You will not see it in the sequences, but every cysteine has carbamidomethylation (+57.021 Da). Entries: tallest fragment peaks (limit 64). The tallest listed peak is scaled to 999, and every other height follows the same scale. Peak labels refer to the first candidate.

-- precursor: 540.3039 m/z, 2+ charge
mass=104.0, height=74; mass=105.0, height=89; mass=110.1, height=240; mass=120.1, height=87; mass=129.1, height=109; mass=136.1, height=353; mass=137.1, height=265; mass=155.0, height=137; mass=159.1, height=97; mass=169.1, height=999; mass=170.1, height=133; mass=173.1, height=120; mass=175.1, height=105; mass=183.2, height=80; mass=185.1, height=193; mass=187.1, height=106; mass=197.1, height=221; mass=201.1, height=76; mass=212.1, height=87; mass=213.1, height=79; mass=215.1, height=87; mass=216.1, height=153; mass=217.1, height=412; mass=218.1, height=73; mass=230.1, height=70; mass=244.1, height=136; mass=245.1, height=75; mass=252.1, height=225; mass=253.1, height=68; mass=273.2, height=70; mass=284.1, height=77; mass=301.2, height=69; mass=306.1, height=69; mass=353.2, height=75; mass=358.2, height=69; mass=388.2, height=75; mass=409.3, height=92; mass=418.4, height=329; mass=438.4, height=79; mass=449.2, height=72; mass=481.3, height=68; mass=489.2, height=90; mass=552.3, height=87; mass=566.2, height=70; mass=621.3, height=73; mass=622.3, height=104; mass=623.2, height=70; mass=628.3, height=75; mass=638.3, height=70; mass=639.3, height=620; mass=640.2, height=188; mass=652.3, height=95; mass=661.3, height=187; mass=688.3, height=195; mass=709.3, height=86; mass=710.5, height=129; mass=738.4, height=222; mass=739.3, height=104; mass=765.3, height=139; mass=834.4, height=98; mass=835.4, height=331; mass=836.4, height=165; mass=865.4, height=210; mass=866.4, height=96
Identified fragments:
  104.0 immonium M
  155.0 y1
  217.1 a2
  245.1 b2
  252.1 y2
  353.2 y3
  418.4 y8(2+)
  481.3 y4
  552.3 y5
  621.3 y6-H2O
  622.3 y6-NH3
  639.3 y6
  640.2 y6 M+1
  709.3 b7-H2O
  738.4 y7
  739.3 y7 M+1
  835.4 y8
  836.4 y8 M+1
Proposed peptide: LMPVSAQTPK(+8.01) - 99%
PTMs: a heavy SILAC label on K10 | Elemental formula: C41[13C]6H82N10[15N]2O14S | Monoisotopic mass: 1078.5936 Da | Error: -0.3 ppm | Matched intensity: 35% | Bond coverage: 8 of 9 | Observed mass: 1078.593 Da | Residues the ladder does not order: L1-M2

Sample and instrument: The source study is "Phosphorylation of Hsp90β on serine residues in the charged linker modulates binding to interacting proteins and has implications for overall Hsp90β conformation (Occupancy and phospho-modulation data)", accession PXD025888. Sample species: Homo sapiens. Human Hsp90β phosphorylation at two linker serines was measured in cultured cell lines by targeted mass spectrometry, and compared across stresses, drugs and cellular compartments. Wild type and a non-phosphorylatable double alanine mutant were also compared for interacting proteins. Spectra from Orbitrap Fusion. Fragment m/z values are accurate only to about 0.5.